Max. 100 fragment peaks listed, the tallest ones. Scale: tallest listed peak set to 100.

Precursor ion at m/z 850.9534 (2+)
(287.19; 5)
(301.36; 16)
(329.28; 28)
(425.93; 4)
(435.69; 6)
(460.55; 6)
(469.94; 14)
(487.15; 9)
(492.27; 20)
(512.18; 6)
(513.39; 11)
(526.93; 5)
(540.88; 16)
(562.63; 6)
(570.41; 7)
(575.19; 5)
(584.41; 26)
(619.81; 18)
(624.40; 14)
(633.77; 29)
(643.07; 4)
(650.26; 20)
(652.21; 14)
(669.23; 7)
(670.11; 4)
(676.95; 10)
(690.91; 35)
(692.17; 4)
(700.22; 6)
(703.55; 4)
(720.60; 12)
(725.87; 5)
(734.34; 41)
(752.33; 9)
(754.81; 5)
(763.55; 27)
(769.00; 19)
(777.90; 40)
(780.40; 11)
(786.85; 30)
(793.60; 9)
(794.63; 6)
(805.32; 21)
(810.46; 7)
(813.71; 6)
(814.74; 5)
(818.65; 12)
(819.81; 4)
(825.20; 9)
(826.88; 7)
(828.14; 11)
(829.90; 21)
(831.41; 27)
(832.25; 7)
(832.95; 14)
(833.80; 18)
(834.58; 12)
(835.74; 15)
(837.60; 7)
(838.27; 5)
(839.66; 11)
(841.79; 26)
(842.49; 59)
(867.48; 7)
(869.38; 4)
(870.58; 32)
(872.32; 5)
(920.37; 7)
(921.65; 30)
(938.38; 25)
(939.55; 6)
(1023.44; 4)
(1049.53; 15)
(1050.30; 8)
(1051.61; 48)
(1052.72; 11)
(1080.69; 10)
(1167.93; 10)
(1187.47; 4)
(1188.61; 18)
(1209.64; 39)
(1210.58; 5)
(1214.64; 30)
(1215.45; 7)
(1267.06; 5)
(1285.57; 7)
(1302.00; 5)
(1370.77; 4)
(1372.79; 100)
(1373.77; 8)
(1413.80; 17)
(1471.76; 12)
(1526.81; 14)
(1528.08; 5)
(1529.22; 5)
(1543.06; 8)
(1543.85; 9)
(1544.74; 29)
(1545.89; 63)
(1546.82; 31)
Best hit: [TMT6plex]-VYC[Carbamidomethyl]QSALYAQLR 99%
Molecular formula: C73[13C]4H122N19[15N]O21S
Calculated monoisotopic mass: 1699.8919 Da
Precursor mass error: +0.2 ppm
Cleavages seen: 11 of 11
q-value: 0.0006
From protein: Glycosyl group 1 family protein (PAPYR_8754, A0ABQ8UA14)
Explained peaks: 301.36 is a1+, 329.28 is b1+, 487.15 is y4+, 492.27 is b2+, 624.40 is a3+, 650.26 is y5+, 652.21 is b3+, 752.33 is a4+, 763.55 is y6+, 780.40 is b4+, 841.79 is p-H2O++, 867.48 is b5+, 920.37 is b6-H2O+, 921.65 is y8+, 938.38 is b6+, 939.55 is b6+ 13C, 1049.53 is y9+, 1051.61 is b7+, 1052.72 is b7+ 13C, 1209.64 is y10+, 1210.58 is y10+ 13C, 1214.64 is b8+, 1215.45 is b8+ 13C, 1285.57 is b9+, 1372.79 is y11+, 1373.77 is y11+ 13C, 1413.80 is b10+, 1526.81 is b11+

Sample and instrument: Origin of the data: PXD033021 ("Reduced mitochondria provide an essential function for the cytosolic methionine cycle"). Sample origin: Paratrimastix pyriformis. The protease here was trypsin. Measured on Orbitrap Fusion (CID). Low-resolution MS/MS; allow 0.5 m/z on fragment masses.